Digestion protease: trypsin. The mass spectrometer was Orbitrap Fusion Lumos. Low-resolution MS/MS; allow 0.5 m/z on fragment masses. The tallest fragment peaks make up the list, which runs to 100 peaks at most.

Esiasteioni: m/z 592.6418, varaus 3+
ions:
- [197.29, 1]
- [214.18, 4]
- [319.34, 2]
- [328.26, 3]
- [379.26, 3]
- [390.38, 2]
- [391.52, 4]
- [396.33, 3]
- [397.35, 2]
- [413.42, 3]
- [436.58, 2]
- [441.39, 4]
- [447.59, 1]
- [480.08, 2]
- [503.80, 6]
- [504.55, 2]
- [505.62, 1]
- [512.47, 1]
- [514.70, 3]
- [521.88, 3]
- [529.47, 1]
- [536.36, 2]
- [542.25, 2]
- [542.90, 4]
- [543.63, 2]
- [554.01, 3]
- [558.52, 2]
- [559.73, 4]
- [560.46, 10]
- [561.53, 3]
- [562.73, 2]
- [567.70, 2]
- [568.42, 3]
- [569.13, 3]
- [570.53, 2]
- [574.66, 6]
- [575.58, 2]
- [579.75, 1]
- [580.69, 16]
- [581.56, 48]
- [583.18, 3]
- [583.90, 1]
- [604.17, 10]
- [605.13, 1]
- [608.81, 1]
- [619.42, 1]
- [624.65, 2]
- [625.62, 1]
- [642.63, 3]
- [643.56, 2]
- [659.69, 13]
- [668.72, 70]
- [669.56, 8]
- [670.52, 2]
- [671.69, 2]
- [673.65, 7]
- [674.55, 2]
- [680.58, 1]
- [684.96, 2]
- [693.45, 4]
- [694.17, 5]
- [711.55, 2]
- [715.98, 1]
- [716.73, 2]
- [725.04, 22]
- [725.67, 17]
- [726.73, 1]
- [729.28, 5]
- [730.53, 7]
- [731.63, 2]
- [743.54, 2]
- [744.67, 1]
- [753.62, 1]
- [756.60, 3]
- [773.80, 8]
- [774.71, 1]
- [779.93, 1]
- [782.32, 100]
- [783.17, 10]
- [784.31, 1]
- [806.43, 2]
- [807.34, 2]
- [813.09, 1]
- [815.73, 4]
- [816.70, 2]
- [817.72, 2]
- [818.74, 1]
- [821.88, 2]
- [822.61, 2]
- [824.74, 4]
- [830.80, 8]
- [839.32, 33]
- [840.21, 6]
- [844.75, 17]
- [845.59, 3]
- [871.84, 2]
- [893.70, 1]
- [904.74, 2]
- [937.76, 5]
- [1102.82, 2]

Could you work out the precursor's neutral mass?
Taking the proton mass 1.00728 off the m/z and then multiplying by 3 gives 1774.904 Da.

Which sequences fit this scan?
  VNNIEAEIHHLDLMK	confident, 99%

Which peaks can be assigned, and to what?
756.60 → y(6)+
503.80 → y(8)++
568.42 → y(9)++
604.17 → y(10)++
668.72 → y(11)++
725.04 → y(12)++
782.32 → y(13)++
839.32 → y(14)++
214.18 → b(2)+
328.26 → b(3)+
441.39 → b(4)+
693.45 → b(12)++
659.69 → y(11)-H2O++ or y(11)-NH3++